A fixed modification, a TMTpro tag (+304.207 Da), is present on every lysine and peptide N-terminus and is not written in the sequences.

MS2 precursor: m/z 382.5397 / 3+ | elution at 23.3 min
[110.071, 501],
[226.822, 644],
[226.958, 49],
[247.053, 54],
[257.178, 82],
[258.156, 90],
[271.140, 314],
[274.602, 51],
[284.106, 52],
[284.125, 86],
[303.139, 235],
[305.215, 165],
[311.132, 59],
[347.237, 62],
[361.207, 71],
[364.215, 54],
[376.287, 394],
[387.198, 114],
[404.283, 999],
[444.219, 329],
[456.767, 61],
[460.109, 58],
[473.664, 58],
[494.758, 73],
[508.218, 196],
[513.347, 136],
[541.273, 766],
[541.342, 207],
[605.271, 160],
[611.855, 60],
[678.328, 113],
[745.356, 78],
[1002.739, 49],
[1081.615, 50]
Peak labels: Imm-H at 110.071; y2-CH4SO+ at 258.156; y5-CH4SO++ at 271.140; internal-PGE at 284.125; y5++ at 303.139; whole tag at 305.215; prec-CH4SO+++ at 361.207; a1+ at 376.287; y3-CH4SO+ at 387.198; b1+ at 404.283; y4-CH4SO+ at 444.219; y4+ at 508.218; a2+ at 513.347; y5-CH4SO+ at 541.273; b2+ at 541.342; y5+ at 605.271; y6-CH4SO+ at 678.328
Matches:
* VHPGEM[Oxidation]R [90%]
Modifications: oxidation on M6
Theoretical neutral mass: 1144.5984 Da
Error: -1.0 ppm
Explained intensity: 75%
Cleavages seen: 3 of 6
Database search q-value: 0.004
Organism: Bdellovibrio bacteriovorus
Order not fixed by the main ion series: G4-R7

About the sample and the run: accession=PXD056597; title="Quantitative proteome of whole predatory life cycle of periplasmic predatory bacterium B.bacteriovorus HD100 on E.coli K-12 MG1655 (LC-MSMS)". The sample derives from Bdellovibrio bacteriovorus HD100. Experimental condition: strain: HD100 and K-12 MG1655; material: cell pellet; genotype: wild type; medium: Ca/HEPES buffer. enzyme=trypsin. Source instrument: Orbitrap Fusion Lumos.